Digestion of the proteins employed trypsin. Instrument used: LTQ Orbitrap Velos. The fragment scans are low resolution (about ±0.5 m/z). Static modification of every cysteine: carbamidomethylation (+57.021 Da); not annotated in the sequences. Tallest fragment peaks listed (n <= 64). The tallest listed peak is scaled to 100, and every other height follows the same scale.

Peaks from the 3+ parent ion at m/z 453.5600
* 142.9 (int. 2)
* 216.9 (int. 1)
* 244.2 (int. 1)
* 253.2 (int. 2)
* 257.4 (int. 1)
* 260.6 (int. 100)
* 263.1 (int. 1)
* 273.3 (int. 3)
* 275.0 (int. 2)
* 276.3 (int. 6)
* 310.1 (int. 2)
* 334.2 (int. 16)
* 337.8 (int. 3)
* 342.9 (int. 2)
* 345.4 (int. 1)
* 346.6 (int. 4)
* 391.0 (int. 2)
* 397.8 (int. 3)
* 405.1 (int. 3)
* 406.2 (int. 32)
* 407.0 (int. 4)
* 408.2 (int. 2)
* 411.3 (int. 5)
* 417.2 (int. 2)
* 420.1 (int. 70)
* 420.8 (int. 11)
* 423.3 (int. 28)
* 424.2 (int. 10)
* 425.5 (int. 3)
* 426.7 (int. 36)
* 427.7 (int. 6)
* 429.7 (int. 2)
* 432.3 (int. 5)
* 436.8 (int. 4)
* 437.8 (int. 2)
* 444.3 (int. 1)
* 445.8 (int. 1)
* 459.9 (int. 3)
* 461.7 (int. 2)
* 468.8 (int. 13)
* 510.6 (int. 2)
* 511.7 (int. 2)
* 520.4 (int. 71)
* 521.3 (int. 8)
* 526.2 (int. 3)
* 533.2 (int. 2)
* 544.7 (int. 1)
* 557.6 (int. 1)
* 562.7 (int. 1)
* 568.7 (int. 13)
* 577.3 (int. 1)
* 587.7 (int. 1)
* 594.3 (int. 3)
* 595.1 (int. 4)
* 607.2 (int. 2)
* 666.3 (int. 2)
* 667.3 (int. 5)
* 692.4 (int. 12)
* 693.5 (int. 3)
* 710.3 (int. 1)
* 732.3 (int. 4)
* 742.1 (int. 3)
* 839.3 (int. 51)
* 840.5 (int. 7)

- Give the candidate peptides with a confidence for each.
  SRWFDFPFTR
Estimated confidence: 0.99

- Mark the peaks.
  y4^2: 260.6
y2: 276.3
y5^2: 334.2
b5^2: 346.6
y3-17: 406.2
b6-18^2: 411.3
b6^2: 420.1
y3: 423.3
y3 isotope: 424.2
b7^2: 468.8
y4: 520.4
y4 isotope: 521.3
y5: 667.3
b5: 692.4
b5 isotope: 693.5
b6: 839.3
b6 isotope: 840.5

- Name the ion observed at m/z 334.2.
  mz=334.2; ion=y5^2; description=the last 5 residues (FPFTR), charge 2+

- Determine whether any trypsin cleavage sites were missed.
  1 missed, following R2.

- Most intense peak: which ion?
  The peak at m/z 260.6 is the ion y4^2, which here means the last 4 residues (PFTR), charge 2+.